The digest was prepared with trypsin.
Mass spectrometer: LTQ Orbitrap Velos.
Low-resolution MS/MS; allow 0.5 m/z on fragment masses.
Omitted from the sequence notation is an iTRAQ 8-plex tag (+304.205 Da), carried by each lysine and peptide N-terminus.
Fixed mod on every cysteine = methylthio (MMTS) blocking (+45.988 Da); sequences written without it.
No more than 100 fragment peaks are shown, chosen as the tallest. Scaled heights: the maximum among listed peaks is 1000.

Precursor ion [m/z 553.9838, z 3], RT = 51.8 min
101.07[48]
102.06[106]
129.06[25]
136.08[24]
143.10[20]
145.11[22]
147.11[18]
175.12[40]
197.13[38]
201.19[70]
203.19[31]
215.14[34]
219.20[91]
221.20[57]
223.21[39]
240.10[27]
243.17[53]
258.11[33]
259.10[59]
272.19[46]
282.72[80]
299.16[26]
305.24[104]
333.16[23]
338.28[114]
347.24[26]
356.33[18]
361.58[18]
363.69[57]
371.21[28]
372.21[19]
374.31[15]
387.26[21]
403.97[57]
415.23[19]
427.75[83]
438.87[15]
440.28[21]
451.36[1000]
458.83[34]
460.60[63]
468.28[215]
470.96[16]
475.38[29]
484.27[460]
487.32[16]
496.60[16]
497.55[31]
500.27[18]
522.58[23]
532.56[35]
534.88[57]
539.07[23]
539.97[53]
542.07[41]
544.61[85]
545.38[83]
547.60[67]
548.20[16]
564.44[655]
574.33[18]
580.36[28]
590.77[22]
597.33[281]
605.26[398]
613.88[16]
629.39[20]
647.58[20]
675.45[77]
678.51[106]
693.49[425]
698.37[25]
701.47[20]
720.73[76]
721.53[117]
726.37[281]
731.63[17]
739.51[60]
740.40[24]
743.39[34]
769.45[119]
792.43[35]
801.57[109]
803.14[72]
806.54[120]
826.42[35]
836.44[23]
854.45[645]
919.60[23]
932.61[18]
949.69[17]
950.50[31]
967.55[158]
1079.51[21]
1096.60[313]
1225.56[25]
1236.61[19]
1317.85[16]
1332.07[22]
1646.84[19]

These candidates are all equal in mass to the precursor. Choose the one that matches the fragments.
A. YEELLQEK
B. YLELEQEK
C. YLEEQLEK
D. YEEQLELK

D, i.e. YEEQLELK. Count the b and y ions that match: 6 for A, 8 for B, 11 for C and 14 for D.

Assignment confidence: high, 99%
Labelled peaks:
| m/z | ion |
|---|---|
| 136.08 | imm Y |
| 282.72 | y2++ |
| 338.28 | y3-H2O++ |
| 347.24 | y3++ |
| 403.97 | y4++ |
| 427.75 | b4++ |
| 440.28 | a1 |
| 451.36 | y1 |
| 458.83 | y5-H2O++ |
| 468.28 | b1 |
| 475.38 | b5-H2O++ |
| 484.27 | b5++ |
| 532.56 | y6++ |
| 539.97 | b6-H2O++ |
| 564.44 | y2 |
| 597.33 | b2 |
| 605.26 | b7++ |
| 675.45 | y3-H2O |
| 693.49 | y3 |
| 698.37 | a3 |
| 726.37 | b3 |
| 806.54 | y4 |
| 836.44 | b4-H2O |
| 854.45 | b4 |
| 950.50 | b5-NH3 |
| 967.55 | b5 |
| 1079.51 | b6-NH3 |
| 1096.60 | b6 |